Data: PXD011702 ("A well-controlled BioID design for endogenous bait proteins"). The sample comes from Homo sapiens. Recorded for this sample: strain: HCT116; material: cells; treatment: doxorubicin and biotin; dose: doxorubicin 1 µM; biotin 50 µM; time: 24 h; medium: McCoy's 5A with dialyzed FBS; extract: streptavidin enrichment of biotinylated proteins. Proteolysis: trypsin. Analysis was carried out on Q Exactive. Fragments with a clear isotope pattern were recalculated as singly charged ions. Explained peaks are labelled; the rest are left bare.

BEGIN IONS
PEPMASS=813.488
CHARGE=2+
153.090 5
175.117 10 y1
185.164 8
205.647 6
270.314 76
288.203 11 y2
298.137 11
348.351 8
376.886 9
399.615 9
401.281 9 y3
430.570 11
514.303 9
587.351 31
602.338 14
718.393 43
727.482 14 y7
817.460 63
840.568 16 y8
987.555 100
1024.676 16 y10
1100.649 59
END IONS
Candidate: [Acetyl]-MLDSLLALGGLVLLR
Conf.: 90%
Elemental formula: C74H132N18O20S; Theoretical neutral mass: 1624.9586 Da; Explained intensity: 14%; Bond coverage: 6 of 14; Protein: Elongator complex protein 5 (ELP5, Q8TE02); Organism: Homo sapiens; Neutral mass: 1624.961 Da